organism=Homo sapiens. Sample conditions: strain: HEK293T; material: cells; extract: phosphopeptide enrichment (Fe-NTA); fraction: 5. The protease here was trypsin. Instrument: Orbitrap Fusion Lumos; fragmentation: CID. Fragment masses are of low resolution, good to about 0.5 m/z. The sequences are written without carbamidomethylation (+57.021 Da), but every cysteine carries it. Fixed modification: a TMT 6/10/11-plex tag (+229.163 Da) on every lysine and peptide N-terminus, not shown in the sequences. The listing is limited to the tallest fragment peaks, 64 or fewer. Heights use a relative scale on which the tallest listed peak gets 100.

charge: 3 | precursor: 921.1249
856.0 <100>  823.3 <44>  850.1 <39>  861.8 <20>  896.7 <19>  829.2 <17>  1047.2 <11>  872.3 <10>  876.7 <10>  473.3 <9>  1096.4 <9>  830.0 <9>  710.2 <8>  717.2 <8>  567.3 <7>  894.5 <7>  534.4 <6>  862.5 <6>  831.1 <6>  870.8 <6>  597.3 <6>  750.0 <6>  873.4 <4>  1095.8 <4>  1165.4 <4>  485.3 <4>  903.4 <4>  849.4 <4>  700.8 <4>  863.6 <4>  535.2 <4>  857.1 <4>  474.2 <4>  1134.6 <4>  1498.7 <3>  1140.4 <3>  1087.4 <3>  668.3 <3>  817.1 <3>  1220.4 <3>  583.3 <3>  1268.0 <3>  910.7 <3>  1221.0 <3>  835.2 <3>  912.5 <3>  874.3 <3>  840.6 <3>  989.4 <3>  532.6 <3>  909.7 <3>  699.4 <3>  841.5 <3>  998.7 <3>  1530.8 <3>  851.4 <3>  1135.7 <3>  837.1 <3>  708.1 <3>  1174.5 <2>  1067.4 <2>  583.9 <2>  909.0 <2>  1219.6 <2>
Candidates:
1) SPAPGAPTRS[Phospho]PST[Phospho]PAKS[Phospho]PK (moderate)
2) SPAPGAPTRS[Phospho]PS[Phospho]TPAKS[Phospho]PK (very weak)
Organism: Homo sapiens
Neutral mass: 2760.353 Da
Peak assignments, taking the likeliest candidate: [(473.3, "y_2+"), (474.2, "y_2+ isotope"), (485.3, "b_3+"), (567.3, "b_10-H3PO4++"), (668.3, "y_8-H3PO4++"), (710.2, "b_6+"), (750.0, "b_13-H3PO4++"), (849.4, "y_10++"), (1096.4, "b_17-H3PO4++"), (1498.7, "b_13-H3PO4+"), (1530.8, "y_9+")]